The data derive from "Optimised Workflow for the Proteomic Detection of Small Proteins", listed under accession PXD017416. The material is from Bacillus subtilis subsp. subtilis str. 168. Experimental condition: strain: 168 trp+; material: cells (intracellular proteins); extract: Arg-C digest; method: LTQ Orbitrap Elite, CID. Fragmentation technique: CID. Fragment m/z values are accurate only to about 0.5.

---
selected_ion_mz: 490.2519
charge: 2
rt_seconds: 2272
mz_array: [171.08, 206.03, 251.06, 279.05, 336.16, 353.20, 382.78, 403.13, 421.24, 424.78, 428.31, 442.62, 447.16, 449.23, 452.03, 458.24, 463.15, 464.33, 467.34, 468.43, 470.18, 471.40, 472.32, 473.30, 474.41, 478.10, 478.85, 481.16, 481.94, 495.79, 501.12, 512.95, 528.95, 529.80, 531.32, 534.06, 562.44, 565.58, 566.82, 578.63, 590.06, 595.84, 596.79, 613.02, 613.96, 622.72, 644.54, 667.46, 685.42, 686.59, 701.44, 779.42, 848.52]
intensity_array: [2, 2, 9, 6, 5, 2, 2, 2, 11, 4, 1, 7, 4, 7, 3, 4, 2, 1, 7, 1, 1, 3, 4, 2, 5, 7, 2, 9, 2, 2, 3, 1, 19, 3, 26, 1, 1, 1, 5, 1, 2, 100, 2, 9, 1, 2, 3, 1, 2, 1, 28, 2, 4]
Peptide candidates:
1. MFGIGARDL (confidence 0.99)
Mods: none; Calculated monoisotopic mass: 978.4957 Da; Mass error: -6.6 ppm; Explained intensity: 32%; Bond coverage: 4 of 8; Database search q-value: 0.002; Organism: Bacillus subtilis; Residues the ladder does not order: M1-F2, A6-L9
Ions assigned: a2 (251.06); b2 (279.05); b3 (336.16); a4 (421.24); b4 (449.23); y4 (474.41); prec-H2O++ (481.16); y5 (531.32); y6 (644.54); y7 (701.44)